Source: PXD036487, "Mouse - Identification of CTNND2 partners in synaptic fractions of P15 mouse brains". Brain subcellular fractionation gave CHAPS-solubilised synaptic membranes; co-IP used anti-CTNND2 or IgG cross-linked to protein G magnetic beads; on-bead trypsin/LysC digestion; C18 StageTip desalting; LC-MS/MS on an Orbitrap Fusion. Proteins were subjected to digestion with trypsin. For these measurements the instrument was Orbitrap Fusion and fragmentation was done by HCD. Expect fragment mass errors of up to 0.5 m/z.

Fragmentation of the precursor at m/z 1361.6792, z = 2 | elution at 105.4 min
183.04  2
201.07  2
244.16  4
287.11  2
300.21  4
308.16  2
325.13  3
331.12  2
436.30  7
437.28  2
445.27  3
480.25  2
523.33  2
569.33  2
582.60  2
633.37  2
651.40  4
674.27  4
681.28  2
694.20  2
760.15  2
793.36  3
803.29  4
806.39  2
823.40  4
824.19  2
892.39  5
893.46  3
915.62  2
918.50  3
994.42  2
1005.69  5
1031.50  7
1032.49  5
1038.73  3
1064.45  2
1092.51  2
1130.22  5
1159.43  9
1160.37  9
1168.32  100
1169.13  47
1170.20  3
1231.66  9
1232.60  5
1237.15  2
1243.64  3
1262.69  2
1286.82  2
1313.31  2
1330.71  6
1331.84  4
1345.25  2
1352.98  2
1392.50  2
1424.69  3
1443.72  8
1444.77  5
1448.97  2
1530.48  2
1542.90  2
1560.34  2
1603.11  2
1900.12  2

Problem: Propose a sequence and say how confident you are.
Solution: DNGTPPLQSQAAVIVTVLDENDNSPK
Assignment confidence: 0.99

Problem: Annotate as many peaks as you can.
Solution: y22²⁺ = 1168.32 | y22-H2O²⁺ = 1159.43 | y11 = 1231.66 | y13 = 1443.72 | y9 = 1031.50 | y12 = 1330.71 | y13+i = 1444.77 | b9-H2O = 892.39 | y9+i = 1032.49 | y19-H2O²⁺ = 1005.69 | y11+i = 1232.60 | y7 = 803.29 | y6 = 674.27 | b8 = 823.40 | y2 = 244.16 | y12+i = 1331.84 | y4 = 445.27 | y8 = 918.50 | b8-NH3 = 806.39 | b13-NH3 = 1262.69 | b3 = 287.11 | b11-NH3 = 1092.51

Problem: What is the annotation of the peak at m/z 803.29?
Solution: Identity of m/z 803.29: y7 - the last 7 residues (ENDNSPK), charge 1+.

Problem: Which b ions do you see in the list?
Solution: b3 and b8.